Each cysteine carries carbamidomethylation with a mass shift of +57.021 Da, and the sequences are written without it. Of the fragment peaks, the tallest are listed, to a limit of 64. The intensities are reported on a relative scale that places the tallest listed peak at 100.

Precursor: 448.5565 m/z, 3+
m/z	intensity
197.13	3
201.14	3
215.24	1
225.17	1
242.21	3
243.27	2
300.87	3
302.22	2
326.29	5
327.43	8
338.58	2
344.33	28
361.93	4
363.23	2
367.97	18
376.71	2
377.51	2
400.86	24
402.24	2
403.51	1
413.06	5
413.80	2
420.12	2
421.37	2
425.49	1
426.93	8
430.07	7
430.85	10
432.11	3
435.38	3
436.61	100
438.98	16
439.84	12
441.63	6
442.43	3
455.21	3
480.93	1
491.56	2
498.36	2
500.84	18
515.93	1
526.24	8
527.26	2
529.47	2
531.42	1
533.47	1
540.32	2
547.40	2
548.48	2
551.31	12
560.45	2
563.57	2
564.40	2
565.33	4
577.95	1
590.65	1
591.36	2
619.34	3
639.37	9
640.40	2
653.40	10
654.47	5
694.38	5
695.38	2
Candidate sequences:
  ELTEALSNSHSR - 90%
Chemical formula: C54H90N18O22
Theoretical neutral mass: 1342.6477 Da
Mass error: -0.0 ppm
Explained intensity: 55%
Assigned peaks:
y6^2+ or b3: 344.33
y10^3+: 367.97
y7^2+: 400.86
y8^2+: 436.61
b4-H2O: 455.21
y9^2+: 500.84
b5-H2O: 526.24
b5-H2O isotope: 527.26
y10^2+: 551.31
b6-H2O: 639.37
b6-H2O isotope: 640.40

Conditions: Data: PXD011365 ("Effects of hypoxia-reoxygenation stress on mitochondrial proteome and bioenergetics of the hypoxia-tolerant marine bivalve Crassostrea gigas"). The sample was prepared from Magallana gigas. Experimental condition: material: gill mitochondria; extract: phosphoprotein-enriched mitochondrial proteins. Enzyme: trypsin. Fragment tolerance: 0.5 m/z.